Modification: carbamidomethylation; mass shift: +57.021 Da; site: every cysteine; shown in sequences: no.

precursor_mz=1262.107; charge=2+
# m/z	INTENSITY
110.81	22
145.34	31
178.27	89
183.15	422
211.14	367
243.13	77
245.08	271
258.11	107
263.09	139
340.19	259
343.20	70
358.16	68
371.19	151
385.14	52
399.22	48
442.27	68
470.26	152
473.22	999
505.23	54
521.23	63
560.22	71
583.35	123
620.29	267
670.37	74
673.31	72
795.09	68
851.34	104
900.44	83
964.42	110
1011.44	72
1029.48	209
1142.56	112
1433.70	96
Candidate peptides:
1. AADIVLSDDEIQYIDELFPIED: confident, 99%
Modified residues: none
Formula: C113H171N23O42
Theoretical neutral mass: 2522.1952 Da
Share of listed intensity explained: 85%
Bonds covered: 12 of 21
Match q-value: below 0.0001
Assignments: 183.15 int(PI-CO); 211.14 int(PI); 243.13 int(EI); 245.08 y2-H2O+; 258.11 b3+; 263.09 y2+; 340.19 int(PIE); 343.20 a4+; 358.16 y3-H2O+; 371.19 b4+; 399.22 int(ADIV); 442.27 a5+; 470.26 b5+; 473.22 y4+; 505.23 int(DELF); 583.35 b6+; 620.29 y5+; 670.37 b7+; 900.44 b9+; 1029.48 b10+; 1142.56 b11+; 1433.70 b13+

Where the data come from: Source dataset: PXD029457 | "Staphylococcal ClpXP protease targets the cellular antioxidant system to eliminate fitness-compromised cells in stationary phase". This sample is of Staphylococcus aureus origin. Protease used: trypsin. Measured on Orbitrap Fusion Lumos.